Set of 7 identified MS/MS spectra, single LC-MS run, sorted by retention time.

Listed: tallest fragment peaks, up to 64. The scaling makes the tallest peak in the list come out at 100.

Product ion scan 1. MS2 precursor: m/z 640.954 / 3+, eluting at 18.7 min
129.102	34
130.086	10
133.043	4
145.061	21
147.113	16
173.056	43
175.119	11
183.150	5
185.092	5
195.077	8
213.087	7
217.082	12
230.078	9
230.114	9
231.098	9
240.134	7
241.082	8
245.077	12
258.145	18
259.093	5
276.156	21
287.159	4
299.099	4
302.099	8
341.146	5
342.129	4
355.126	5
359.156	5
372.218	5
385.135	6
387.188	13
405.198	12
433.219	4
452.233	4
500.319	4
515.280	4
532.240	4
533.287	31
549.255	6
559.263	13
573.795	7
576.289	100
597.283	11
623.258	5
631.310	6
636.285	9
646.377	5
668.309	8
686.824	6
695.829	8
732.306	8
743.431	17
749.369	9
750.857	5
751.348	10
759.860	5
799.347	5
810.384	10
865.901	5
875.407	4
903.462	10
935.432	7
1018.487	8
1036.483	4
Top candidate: [Carbamyl]-EETQEDKDC[Carbamidomethyl]PIKEEK
Estimated probability: 99%
PTMs: carbamylation on the N-terminus and carbamidomethylation on C9; Intensity explained: 57%; Bond coverage: 13 of 14; Residues the ladder does not order: I11-K12
Ion assignments: 129.10 = y1-H2O; 130.09 = y1-NH3; 133.04 = imm C(cam); 145.06 = a1; 147.11 = y1; 173.06 = b1; 213.09 = int ET-H2O; 217.08 = int ED-CO; 230.11 = int TQ; 231.10 = int ET; 241.08 = int EE-H2O; 245.08 = int ED; 258.15 = y2-H2O; 259.09 = int EE; 276.16 = y2; 302.10 = b2; 341.15 = int ETQ-H2O; 359.16 = int ETQ; 372.22 = y6++; 385.14 = b3-H2O; 387.19 = y3-H2O; 405.20 = y3; 452.23 = y7++; 515.28 = y4-H2O; 573.80 = y9++; 631.31 = y10++; 646.38 = y5; 686.82 = y11-H2O++; 695.83 = y11++; 743.43 = y6; 750.86 = y12-H2O++; 751.35 = y12-NH3++; 759.86 = y12++; 810.38 = y13++; 865.90 = y14-H2O++; 903.46 = y7; 1018.49 = y8

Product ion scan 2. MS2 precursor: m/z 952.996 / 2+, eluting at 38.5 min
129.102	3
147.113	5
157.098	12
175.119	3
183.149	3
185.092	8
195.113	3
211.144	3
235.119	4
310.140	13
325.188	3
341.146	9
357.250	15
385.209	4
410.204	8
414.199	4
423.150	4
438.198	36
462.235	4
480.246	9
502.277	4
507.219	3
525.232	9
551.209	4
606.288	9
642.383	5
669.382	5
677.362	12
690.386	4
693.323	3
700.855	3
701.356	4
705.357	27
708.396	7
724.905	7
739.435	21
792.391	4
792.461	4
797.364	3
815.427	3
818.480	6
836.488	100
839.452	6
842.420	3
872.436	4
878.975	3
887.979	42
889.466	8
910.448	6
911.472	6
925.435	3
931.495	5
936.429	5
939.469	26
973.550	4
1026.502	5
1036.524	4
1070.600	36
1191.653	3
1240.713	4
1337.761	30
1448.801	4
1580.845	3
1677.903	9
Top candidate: [Carbamyl]-SPPDQPAVPHPPPSTPIK
Estimated probability: 99%
PTMs: carbamylation on the N-terminus; Intensity explained: 69%; Bond coverage: 12 of 17; Residues the ladder does not order: D4-Q5, A7-V8, P13-T15, P16-I17
Ion assignments: 129.10 = y1-H2O; 147.11 = y1; 157.10 = int PS-CO; 183.15 = int PI-CO; 185.09 = int PS; 195.11 = int PP; 211.14 = int PI; 235.12 = int PH; 310.14 = int PPD; 341.15 = int PDQ; 357.25 = y3; 438.20 = int PPDQ; 480.25 = int PPPST; 502.28 = int PAVPH; 551.21 = b5-NH3; 606.29 = int PPDQPA; 642.38 = y6; 669.38 = y13++; 724.91 = y14-NH3++; 739.44 = y7; 818.48 = y8-H2O; 836.49 = y8; 839.45 = y16++; 878.98 = y17-H2O++; 887.98 = y17++; 973.55 = y9; 1070.60 = y10; 1240.71 = y12; 1337.76 = y13; 1448.80 = y14-NH3; 1580.85 = y15; 1677.90 = y16

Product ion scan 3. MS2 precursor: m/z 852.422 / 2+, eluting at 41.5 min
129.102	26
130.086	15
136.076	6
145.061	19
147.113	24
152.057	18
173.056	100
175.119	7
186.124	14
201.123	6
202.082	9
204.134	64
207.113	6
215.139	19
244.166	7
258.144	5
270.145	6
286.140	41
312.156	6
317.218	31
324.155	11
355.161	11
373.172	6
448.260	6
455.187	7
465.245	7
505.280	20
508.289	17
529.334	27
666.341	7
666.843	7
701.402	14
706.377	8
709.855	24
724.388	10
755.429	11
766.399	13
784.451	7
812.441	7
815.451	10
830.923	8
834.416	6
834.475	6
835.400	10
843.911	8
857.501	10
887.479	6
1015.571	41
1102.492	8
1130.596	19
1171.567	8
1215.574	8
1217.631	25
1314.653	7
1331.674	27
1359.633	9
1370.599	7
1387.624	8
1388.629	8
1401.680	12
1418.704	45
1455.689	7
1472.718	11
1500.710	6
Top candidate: [Carbamyl]-EISNSDGTRPVGMLGK
Estimated probability: 99%
PTMs: carbamylation on the N-terminus; Intensity explained: 75%; Bond coverage: 13 of 15; Residues the ladder does not order: G7-T8, P10-V11
Ion assignments: 129.10 = y1-H2O; 130.09 = y1-NH3; 145.06 = a1; 147.11 = y1; 173.06 = b1; 186.12 = y2-H2O; 201.12 = int IS; 202.08 = int SN; 204.13 = y2; 258.14 = a2; 286.14 = b2; 317.22 = y3; 355.16 = b3-H2O; 373.17 = b3; 448.26 = y4; 505.28 = y5; 508.29 = y10++; 666.34 = y13++; 666.84 = y13++ 13C; 701.40 = y7; 709.86 = y14++; 766.40 = y15++; 843.91 = precursor-NH3++; 857.50 = y8; 1015.57 = y10; 1130.60 = y11; 1217.63 = y12; 1314.65 = y13-NH3; 1331.67 = y13; 1359.63 = a13; 1370.60 = b13-NH3; 1387.62 = b13; 1388.63 = b13 13C; 1401.68 = y14-NH3; 1418.70 = y14; 1472.72 = a14; 1500.71 = b14

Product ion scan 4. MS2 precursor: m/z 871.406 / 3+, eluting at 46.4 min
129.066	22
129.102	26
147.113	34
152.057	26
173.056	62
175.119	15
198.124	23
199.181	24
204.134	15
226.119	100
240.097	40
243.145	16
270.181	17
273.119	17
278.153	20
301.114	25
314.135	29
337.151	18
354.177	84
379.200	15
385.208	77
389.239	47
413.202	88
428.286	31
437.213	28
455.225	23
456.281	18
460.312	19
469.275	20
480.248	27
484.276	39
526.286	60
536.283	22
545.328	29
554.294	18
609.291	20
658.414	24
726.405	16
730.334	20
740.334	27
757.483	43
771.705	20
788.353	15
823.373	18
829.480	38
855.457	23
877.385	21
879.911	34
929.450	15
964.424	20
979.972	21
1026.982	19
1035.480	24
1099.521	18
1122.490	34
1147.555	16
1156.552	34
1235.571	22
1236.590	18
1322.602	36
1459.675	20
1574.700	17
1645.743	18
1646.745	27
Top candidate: [Carbamyl]-EQPQQTVIADHSLSASHMETTMK
Estimated probability: 99%
PTMs: carbamylation on the N-terminus; Intensity explained: 44%; Bond coverage: 19 of 22; Residues the ladder does not order: P3-Q5, S14-A15
Ion assignments: 129.10 = y1-H2O; 147.11 = y1; 173.06 = b1; 273.12 = a2; 278.15 = y2; 301.11 = b2; 354.18 = int QPQ; 379.20 = y3; 437.21 = int IADH; 455.23 = int PQQT; 480.25 = y4; 554.29 = int PQQTV; 609.29 = y5; 730.33 = y13++; 740.33 = y6; 823.37 = y15++; 877.39 = y7; 879.91 = y16++; 929.45 = y17++; 964.42 = y8; 979.97 = y18++; 1099.52 = y20-NH3++; 1122.49 = y10; 1147.56 = y21-H2O++; 1156.55 = y21++; 1235.57 = y11; 1322.60 = y12; 1459.68 = y13; 1574.70 = y14; 1645.74 = y15; 1646.75 = y15 13C

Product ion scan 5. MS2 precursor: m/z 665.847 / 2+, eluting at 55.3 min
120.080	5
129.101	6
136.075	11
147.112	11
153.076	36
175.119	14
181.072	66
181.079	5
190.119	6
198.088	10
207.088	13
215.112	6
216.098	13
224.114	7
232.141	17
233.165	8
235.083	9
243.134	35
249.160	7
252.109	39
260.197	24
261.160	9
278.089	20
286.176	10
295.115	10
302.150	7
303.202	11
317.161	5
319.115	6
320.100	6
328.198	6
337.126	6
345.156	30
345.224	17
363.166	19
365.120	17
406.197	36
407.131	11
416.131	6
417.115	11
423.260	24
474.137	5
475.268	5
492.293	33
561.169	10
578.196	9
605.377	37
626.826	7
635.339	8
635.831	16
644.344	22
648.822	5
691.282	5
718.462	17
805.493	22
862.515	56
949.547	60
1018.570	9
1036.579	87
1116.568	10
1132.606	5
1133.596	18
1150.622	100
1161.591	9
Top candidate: [Carbamyl]-HNSSGSILFLGR
Estimated probability: 99%
PTMs: carbamylation on the N-terminus; Intensity explained: 58%; Bond coverage: 11 of 11; Residues the ladder does not order: none
Ion assignments: 120.08 = imm F; 153.08 = a1; 175.12 = y1; 181.07 = b1; 215.11 = y2-NH3; 232.14 = y2; 233.17 = int LF-CO; 261.16 = int LF; 278.09 = b2-NH3; 295.12 = b2; 328.20 = y3-NH3; 345.22 = y3; 365.12 = b3-NH3; 492.29 = y4; 605.38 = y5; 718.46 = y6; 805.49 = y7; 862.52 = y8; 949.55 = y9; 1018.57 = y10-H2O; 1036.58 = y10; 1132.61 = y11-H2O; 1133.60 = y11-NH3; 1150.62 = y11

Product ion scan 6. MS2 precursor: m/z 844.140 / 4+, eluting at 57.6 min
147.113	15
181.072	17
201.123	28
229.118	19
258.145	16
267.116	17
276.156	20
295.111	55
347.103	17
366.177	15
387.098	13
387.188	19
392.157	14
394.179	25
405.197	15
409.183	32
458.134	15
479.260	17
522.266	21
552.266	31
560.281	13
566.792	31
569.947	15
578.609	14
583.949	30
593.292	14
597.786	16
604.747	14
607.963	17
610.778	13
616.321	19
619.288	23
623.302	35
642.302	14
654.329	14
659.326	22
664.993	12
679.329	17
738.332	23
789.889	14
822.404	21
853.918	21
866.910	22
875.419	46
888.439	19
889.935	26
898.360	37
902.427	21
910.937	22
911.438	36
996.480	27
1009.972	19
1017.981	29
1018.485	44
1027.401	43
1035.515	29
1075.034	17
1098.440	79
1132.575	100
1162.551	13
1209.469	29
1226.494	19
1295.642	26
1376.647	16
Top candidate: [Carbamyl]-HIDIHPENTHILDGNAVDLQAEC[Carbamidomethyl]DAFEEK
Estimated probability: 99%
PTMs: carbamylation on the N-terminus and carbamidomethylation on C23; Intensity explained: 57%; Bond coverage: 19 of 28; Residues the ladder does not order: I2-D3, P6-H10, I11-D13, G14-N15, V17-D18
Ion assignments: 147.11 = y1; 181.07 = b1; 201.12 = int ID-CO; 229.12 = int ID; 258.15 = y2-H2O; 276.16 = y2; 347.10 = int C[Carbamidomethyl]DA; 366.18 = int DIH; 387.19 = y3-H2O; 405.20 = y3; 409.18 = b3; 479.26 = int IDIH; 522.27 = b4; 552.27 = y4; 583.95 = b15+++; 604.75 = y10-H2O++; 610.78 = b10-NH3++; 619.29 = b10++; 623.30 = y5; 659.33 = b5; 738.33 = y6; 789.89 = b13++; 866.91 = b15-NH3++; 875.42 = b15++; 898.36 = y7; 902.43 = b16-NH3++; 910.94 = b16++; 911.44 = b16++ 13C; 1017.98 = b18++; 1018.49 = b18++ 13C; 1027.40 = y8; 1098.44 = y9; 1209.47 = y10-NH3; 1226.49 = y10

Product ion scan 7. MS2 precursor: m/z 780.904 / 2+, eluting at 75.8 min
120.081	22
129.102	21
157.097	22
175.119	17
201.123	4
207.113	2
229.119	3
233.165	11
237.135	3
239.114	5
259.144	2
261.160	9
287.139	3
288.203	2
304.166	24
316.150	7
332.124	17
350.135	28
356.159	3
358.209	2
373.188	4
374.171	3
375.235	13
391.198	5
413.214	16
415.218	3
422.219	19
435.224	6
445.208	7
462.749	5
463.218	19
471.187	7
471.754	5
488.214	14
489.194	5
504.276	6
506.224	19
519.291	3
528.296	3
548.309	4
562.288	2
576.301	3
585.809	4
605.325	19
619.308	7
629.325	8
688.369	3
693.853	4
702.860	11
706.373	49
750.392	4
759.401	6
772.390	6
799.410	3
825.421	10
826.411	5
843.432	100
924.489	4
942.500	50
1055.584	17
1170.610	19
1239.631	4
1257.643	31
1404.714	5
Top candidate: [Carbamyl]-LFSDLVHTTESLR
Estimated probability: 99%
PTMs: carbamylation on the N-terminus; Intensity explained: 89%; Bond coverage: 12 of 12; Residues the ladder does not order: none
Ion assignments: 120.08 = imm F; 129.10 = a1; 157.10 = b1; 175.12 = y1; 201.12 = int SL; 229.12 = int DL; 237.14 = int VH; 239.11 = int HT; 288.20 = y2; 304.17 = b2; 316.15 = int SDL; 332.12 = int FSD-H2O; 350.14 = int FSD; 358.21 = y3-NH3; 373.19 = b3-H2O; 375.24 = y3; 391.20 = b3; 413.21 = y7-H2O++; 415.22 = int SDLV; 422.22 = y7++; 462.75 = y8-H2O++; 463.22 = int FSDL; 471.75 = y8++; 488.21 = b4-H2O; 504.28 = y4; 506.22 = b4; 519.29 = y9-H2O++; 528.30 = y9++; 585.81 = y10++; 605.33 = y5; 619.31 = b5; 629.33 = y11++; 688.37 = y6-H2O; 693.85 = b12++; 702.86 = y12++; 706.37 = y6; 772.39 = precursor-NH3++; 825.42 = y7-H2O; 826.41 = y7-NH3; 843.43 = y7; 924.49 = y8-H2O; 942.50 = y8; 1055.58 = y9; 1170.61 = y10; 1239.63 = y11-H2O; 1257.64 = y11; 1404.71 = y12

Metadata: The sample was prepared from Homo sapiens. Sample details: clinical group: histologically normal; time: adult; material: CD4+ T cells; extract: basic reversed-phase peptide fractionation; method: basic reversed-phase fractionation, LTQ Orbitrap Elite; fraction: 14. The peptides result from digestion with trypsin. Fragmentation mode: HCD.